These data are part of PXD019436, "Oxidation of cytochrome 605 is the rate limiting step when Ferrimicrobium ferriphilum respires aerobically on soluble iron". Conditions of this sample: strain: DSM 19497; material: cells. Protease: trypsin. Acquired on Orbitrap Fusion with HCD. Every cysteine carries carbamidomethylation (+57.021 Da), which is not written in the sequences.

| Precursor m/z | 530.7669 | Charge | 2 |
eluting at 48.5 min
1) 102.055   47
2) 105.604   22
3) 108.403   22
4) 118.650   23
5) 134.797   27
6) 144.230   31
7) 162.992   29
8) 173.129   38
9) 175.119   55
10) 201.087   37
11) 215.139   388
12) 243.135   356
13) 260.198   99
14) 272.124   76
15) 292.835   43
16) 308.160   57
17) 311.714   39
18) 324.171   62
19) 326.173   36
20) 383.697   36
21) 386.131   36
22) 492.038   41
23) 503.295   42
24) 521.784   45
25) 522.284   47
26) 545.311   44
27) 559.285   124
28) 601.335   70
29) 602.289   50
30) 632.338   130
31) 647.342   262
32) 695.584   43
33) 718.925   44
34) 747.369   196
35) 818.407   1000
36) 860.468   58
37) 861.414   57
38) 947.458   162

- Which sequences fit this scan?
  LEADENTLR
Confidence: high, 99%

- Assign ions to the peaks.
  E immonium at 102.055, y1 at 175.119, int. EA at 201.087, a2 at 215.139, b2 at 243.135, y5-NH3²⁺ at 308.160, y4 at 503.295, y5 at 632.338, y6 at 747.369, y7 at 818.407, y8 at 947.458

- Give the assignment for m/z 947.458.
  Assignment for m/z 947.458: y8, i.e. the last 8 residues (EADENTLR), charge 1+.

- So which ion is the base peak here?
  You are looking at y7 at m/z 818.407, which corresponds to the last 7 residues (ADENTLR), charge 1+.